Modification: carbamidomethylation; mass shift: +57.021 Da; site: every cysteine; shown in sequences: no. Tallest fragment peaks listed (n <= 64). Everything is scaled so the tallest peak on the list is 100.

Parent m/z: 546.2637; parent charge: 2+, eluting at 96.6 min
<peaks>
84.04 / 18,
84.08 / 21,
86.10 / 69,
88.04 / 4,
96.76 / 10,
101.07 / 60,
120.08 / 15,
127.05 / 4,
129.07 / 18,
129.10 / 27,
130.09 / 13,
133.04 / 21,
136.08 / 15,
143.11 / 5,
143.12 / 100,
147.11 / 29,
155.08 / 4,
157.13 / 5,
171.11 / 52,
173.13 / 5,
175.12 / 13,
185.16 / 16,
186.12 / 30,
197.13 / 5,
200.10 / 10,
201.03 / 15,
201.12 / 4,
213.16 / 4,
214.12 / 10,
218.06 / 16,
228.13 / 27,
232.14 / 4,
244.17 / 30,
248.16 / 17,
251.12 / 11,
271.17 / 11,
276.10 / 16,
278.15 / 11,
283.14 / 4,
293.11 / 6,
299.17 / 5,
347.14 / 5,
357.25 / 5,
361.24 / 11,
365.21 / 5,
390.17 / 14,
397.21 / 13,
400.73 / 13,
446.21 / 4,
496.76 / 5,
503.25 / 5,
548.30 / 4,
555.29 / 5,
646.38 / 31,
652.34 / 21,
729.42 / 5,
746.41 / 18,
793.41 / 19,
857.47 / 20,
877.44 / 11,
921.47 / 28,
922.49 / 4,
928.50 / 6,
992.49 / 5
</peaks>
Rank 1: GCQPYEIPK
Est. probability: 98%
Other possibilities: none
Mods: only the fixed ones
Calculated monoisotopic mass: 1090.5117 Da
Bonds covered: 5 of 8
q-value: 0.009
Source protein: Peptidase C1A papain C-terminal domain-containing protein (TRIADDRAFT_63119, B3S1Y3)
Protein positions: 179-187
Explained peaks: imm E-H2O = 84.04 | imm K-NH3 = 84.08 | imm L/I = 86.10 | imm Q = 101.07 | y1-H2O = 129.10 | y1-NH3 = 130.09 | imm C(cam) = 133.04 | imm Y = 136.08 | y1 = 147.11 | b2 = 218.06 | y2 = 244.17 | y3 = 357.25 | y6 = 746.41
Further peaks fit a co-eluting peptide: VAGAM[Oxidation]VGELTK/2 at m/z 546.29, with b2 = 171.11 | b3 = 228.13 | y2 = 248.16 | b4 = 299.17 | y3 = 361.24 | b5 = 446.21 | y6 = 646.38 | y9 = 921.47

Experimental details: Sample: Trichoplax sp. H2. Sample details: material: whole animals. Digestion: trypsin. MS instrument: Q Exactive | fragmentation: HCD.